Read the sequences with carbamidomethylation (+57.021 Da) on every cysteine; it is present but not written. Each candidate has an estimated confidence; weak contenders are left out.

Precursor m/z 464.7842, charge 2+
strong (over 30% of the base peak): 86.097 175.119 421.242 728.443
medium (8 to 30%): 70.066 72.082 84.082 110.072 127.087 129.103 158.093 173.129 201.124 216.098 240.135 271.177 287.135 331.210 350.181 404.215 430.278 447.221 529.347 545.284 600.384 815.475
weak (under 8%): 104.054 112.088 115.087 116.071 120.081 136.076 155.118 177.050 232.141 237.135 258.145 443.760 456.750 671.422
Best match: LSGAAVVVGR
How sure: almost certain
Theoretical neutral mass: 927.5502 Da
Precursor mass error: +4.0 ppm
Intensity explained: 64%
Backbone bonds with an ion: 9 of 9
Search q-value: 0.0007
Ion assignments: 72.082 (Imm-V); 86.097 (Imm-L/I); 112.088 (Imm-R-NH3); 158.093 (y1-NH3); 173.129 (a2); 175.119 (y1); 201.124 (b2); 216.098 (SGA internal); 232.141 (y2); 240.135 (b3-H2O); 258.145 (b3); 287.135 (SGAA internal); 331.210 (y3); 430.278 (y4); 529.347 (y5); 600.384 (y6); 671.422 (y7); 728.443 (y8); 815.475 (y9)

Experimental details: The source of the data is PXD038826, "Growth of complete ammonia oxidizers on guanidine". Source species: Candidatus Nitrospira inopinata. For digestion, trypsin was used. Instrument = Q Exactive HF; fragmentation = HCD.